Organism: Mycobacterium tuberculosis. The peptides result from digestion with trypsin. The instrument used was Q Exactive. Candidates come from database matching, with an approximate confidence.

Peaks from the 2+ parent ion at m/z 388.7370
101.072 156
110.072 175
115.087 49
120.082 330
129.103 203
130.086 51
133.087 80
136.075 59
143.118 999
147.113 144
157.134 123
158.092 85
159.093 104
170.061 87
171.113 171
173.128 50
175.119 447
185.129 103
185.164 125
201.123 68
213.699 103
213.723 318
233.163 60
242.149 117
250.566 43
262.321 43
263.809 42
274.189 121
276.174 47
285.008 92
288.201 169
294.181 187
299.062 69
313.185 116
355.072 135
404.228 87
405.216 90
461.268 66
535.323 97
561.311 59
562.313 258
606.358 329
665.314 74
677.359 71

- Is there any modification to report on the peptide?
  The answer is no.

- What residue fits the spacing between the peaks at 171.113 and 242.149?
  The spacing comes out at 71.036. That corresponds to alanine (A), residue mass 71.037.

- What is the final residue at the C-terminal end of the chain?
  Lysine (K).

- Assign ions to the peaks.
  {"147.113": "y1 +K", "294.181": "y2 +F", "535.323": "y4 +LQ", "606.358": "y5 +A", "171.113": "b2 +GI", "242.149": "b3 +A", "129.103": "y1-H2O", "130.086": "y1-NH3", "404.228": "y3-H2O", "405.216": "y3-NH3", "143.118": "a2", "313.185": "int ALQ", "101.072": "immonium Q", "120.082": "immonium F"}

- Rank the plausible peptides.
    GIALQFK - 0.98

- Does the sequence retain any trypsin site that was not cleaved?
  There are none.